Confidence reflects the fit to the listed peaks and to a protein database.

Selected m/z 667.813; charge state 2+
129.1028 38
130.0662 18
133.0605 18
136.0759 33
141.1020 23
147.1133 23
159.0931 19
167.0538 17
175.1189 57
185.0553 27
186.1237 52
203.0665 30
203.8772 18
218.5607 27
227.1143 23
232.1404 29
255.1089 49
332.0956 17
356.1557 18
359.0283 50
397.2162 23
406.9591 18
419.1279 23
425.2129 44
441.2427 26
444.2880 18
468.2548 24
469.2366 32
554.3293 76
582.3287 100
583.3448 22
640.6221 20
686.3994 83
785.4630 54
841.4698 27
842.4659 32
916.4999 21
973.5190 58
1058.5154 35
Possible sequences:
#1 DDMGMVNQIVGR, 0.99
Chemical formula: C53H91N17O19S2 | Calculated monoisotopic mass: 1333.6119 Da | Explained intensity: 28%
Annotation: 175.1189 (y1), 203.0665 (a2), 232.1404 (y2), 419.1279 (b4), 444.2880 (y4), 686.3994 (y6), 785.4630 (y7), 916.4999 (y8), 973.5190 (y9)

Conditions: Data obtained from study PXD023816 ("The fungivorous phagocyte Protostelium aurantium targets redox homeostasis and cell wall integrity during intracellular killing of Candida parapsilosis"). Species listed for the study: Lodderomyces parapsilosis and Planoprotostelium fungivorum. Recorded for this sample: material: amoeba trophozoite cytoplasmic granules; medium: 2 mM phosphate buffer with Candida parapsilosis as food; extract: 2% acetic acid extract of membrane pellet, 10 kDa concentrated. Enzymatic digestion was performed using trypsin. Spectra from Q Exactive HF.